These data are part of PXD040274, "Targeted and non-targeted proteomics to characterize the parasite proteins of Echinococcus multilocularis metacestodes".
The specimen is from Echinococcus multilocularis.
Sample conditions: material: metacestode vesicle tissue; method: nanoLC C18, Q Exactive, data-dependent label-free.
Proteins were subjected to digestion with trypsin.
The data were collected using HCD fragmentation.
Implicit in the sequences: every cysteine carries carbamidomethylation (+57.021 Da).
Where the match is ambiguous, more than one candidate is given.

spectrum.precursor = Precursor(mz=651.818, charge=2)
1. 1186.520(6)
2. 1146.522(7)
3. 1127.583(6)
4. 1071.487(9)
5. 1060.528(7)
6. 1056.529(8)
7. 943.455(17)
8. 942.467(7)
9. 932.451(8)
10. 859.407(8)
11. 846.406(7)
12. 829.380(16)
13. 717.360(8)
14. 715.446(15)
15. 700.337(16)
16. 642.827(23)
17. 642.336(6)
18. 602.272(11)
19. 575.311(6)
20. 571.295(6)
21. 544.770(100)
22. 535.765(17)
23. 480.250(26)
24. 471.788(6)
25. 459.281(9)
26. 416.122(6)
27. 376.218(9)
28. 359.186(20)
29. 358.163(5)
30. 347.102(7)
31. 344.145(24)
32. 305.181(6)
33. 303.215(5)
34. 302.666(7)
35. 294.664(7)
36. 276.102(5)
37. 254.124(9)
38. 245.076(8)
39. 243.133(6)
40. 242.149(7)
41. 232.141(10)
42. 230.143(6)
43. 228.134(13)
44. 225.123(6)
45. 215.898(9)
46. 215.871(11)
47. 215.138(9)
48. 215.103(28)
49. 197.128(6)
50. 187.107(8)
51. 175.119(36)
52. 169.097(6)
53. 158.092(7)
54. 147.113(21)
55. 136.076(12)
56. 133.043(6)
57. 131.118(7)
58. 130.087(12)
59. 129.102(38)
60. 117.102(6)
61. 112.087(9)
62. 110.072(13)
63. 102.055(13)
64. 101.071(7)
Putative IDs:
1. VDELEEEARGR (99%)
PTMs: none; Theoretical neutral mass: 1301.6212 Da; Intensity explained: 53%; From protein: Adenylosuccinate synthetase (EmuJ_001056900, A0A068YL28); Taxon: Echinococcus multilocularis; Order not shown by the fragments: V1-D2, A8-R9
Assigned peaks:
1. 1186.520(6) unassigned
2. 1146.522(7) unassigned
3. 1127.583(6) unassigned
4. 1071.487(9) b9
5. 1060.528(7) unassigned
6. 1056.529(8) unassigned
7. 943.455(17) unassigned
8. 942.467(7) y8-NH3
9. 932.451(8) unassigned
10. 859.407(8) unassigned
11. 846.406(7) y7
12. 829.380(16) y7-NH3
13. 717.360(8) y6
14. 715.446(15) unassigned
15. 700.337(16) y6-NH3
16. 642.827(23) unassigned
17. 642.336(6) unassigned
18. 602.272(11) unassigned
19. 575.311(6) unassigned
20. 571.295(6) y5-NH3
21. 544.770(100) y9²⁺
22. 535.765(17) y9-H2O²⁺
23. 480.250(26) y8²⁺
24. 471.788(6) unassigned
25. 459.281(9) y4
26. 416.122(6) unassigned
27. 376.218(9) unassigned
28. 359.186(20) y6²⁺
29. 358.163(5) int. DEL
30. 347.102(7) unassigned
31. 344.145(24) b3
32. 305.181(6) unassigned
33. 303.215(5) unassigned
34. 302.666(7) unassigned
35. 294.664(7) y5²⁺
36. 276.102(5) unassigned
37. 254.124(9) unassigned
38. 245.076(8) int. DE
39. 243.133(6) int. EL
40. 242.149(7) unassigned
41. 232.141(10) y2
42. 230.143(6) unassigned
43. 228.134(13) unassigned
44. 225.123(6) int. EL-H2O
45. 215.898(9) unassigned
46. 215.871(11) unassigned
47. 215.138(9) int. EL-CO
48. 215.103(28) b2
49. 197.128(6) unassigned
50. 187.107(8) a2
51. 175.119(36) y1
52. 169.097(6) unassigned
53. 158.092(7) y1-NH3
54. 147.113(21) unassigned
55. 136.076(12) unassigned
56. 133.043(6) unassigned
57. 131.118(7) unassigned
58. 130.087(12) unassigned
59. 129.102(38) unassigned
60. 117.102(6) unassigned
61. 112.087(9) imm. R-NH3
62. 110.072(13) unassigned
63. 102.055(13) imm. E
64. 101.071(7) unassigned